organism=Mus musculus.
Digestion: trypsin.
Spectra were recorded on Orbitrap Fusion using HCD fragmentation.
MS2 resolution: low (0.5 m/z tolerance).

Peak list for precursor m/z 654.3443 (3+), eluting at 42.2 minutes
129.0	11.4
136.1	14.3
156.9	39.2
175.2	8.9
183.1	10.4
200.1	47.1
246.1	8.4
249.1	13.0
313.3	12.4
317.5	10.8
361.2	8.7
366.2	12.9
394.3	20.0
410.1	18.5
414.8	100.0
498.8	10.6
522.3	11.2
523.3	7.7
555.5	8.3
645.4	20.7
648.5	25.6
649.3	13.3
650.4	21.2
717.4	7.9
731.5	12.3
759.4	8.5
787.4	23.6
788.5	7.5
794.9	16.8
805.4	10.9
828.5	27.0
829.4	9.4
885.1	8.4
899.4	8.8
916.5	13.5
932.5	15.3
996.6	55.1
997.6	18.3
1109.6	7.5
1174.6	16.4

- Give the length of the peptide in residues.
  The peptide is 17 residues long.

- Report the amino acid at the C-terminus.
  Arginine, R.

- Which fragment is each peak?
  175.2 -> y1, 246.1 -> y2, 522.3 -> y4, 650.4 -> y5, 787.4 -> y6, 394.3 -> y6²⁺, 916.5 -> y7, 717.4 -> b7, 932.5 -> b9, 1174.6 -> b11, 899.4 -> y7-NH3, 885.1 -> b16-H2O²⁺, 648.5 -> parent-H2O³⁺, 136.1 -> imm Y, 788.5 -> y6 isotope

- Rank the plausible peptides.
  {"TRSTASLTNLEHQIYAR": 0.99}

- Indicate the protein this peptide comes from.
  Vacuolar protein sorting 13D (Vps13d, B1ART2), residues 2860 to 2876.

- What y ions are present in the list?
  y1, y2, y4, y5, y6 and y7.